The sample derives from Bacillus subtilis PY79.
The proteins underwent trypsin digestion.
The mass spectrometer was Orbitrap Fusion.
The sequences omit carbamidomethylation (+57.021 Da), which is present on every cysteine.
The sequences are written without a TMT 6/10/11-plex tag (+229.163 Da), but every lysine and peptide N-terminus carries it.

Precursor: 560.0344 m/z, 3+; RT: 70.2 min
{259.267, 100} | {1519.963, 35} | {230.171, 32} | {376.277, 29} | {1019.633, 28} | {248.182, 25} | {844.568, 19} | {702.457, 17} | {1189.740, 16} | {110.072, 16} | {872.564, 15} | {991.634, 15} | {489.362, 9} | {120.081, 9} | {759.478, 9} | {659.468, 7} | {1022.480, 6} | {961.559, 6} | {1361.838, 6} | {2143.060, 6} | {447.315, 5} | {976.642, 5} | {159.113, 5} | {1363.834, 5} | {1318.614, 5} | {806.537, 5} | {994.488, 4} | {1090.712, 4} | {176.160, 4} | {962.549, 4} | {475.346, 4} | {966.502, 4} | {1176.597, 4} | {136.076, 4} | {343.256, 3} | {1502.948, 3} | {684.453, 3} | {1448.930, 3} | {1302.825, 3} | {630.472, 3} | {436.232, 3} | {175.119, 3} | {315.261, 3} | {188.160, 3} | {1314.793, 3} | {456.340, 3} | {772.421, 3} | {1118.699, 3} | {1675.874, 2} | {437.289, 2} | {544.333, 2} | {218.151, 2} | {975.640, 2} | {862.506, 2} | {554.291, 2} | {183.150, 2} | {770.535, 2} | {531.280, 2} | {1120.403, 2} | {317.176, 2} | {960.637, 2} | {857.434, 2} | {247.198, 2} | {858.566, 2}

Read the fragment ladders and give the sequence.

The precursor, m/z 560.0344 with charge state 3+, has neutral mass 1677.081 Da.

y series, reading in from the C-terminus, initial value water plus a proton (19.018):
y1 376.277: +357.259 = K(+229.16)
y2 489.362: +113.085 = L/I
y4 659.468: +170.106 = perhaps A + V, or G + L/I (order unknown)
y5 806.537: +147.069 = F
y7 976.642: +170.105 = perhaps A + V, or G + L/I (order unknown)
Interval from the last y ion to the full peptide (MH+): 701.45 = perhaps D + K(+229.16), after taking off the terminal +229.16 (order unknown)

Stepping through the b ions from the N-terminus, beginning from a proton (1.007):
b2 702.457: +701.450 = perhaps D + K(+229.16), after taking off the terminal +229.16 (order unknown)
b3 759.478: +57.021 = G
b4 872.564: +113.086 = L/I
b5 1019.633: +147.069 = F
b6 1118.699: +99.066 = V
b7 1189.740: +71.041 = A
b8 1302.825: +113.085 = L/I
Spacing between the final b ion and MH+ minus water: 357.25 = K(+229.16)

Sequence with mass gaps: (701.450 Da)GLFVALK. L stands for leucine or isoleucine, which have the same mass.

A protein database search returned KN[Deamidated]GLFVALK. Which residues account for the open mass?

[TMT6plex]-K[TMT6plex]N[Deamidated] accounts for the 701.450 gap (calc. 701.448).
Whole peptide: calculated 1677.080 Da, measured 1677.081.

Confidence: 99%
Labelled peaks: 120.081 F immonium | 230.171 cleaved tag | 376.277 y1 | 489.362 y2 | 659.468 y4 | 684.453 b2-H2O | 702.457 b2 | 759.478 b3 | 806.537 y5 | 844.568 a4 | 872.564 b4 | 976.642 y7 | 991.634 a5 | 1019.633 b5 | 1090.712 a6 | 1118.699 b6 | 1189.740 b7 | 1302.825 b8